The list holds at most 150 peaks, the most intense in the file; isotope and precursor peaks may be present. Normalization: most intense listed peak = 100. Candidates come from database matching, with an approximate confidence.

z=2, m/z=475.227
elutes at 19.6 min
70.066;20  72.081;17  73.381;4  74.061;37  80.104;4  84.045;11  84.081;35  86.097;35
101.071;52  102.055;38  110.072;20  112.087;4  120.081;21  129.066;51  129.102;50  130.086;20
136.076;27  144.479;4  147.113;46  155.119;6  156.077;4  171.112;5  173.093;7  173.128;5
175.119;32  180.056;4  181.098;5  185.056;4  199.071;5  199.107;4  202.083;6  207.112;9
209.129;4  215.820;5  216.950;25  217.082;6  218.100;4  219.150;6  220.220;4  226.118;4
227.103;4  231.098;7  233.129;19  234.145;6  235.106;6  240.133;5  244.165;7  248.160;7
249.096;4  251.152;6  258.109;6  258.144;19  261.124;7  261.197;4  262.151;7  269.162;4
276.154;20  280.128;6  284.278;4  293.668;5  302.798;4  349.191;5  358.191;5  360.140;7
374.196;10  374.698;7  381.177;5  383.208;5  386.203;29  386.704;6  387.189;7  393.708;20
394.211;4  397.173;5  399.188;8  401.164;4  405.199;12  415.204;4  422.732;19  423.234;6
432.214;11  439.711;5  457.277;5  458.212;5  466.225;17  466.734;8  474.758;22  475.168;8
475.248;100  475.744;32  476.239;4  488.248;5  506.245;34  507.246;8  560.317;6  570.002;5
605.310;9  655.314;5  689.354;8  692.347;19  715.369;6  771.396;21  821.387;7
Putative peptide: GAESVTEEK 0.99
Elemental formula: C38H64N10O18
Cleavages seen: 7 of 8
Neutral mass: 948.439 Da
Identified fragments:
147.113 → y_1 +K
276.154 → y_2 +E
405.199 → y_3 +E
506.245 → y_4 +T
605.310 → y_5 +V
692.347 → y_6 +S
821.387 → y_7 +E
129.066 → b_2 +GA
258.109 → b_3 +E
129.102 → y_1-H2O
130.086 → y_1-NH3
258.144 → y_2-H2O
387.189 → y_3-H2O
101.071 → a_2
466.225 → p-H2O++
360.140 → int TEE
72.081 → immonium V
74.061 → immonium T
84.045 → immonium E-H2O
84.081 → immonium K-NH3
102.055 → immonium E
507.246 → y_4 13C

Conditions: The sample is from Mus musculus. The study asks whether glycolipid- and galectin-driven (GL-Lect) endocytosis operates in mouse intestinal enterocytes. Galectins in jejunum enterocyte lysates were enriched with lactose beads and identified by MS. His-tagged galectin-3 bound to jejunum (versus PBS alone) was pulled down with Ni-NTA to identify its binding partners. The sample: strain: C57BL/6; material: jejunum enterocytes. The digesting enzyme was trypsin. Spectra were acquired by HCD fragmentation.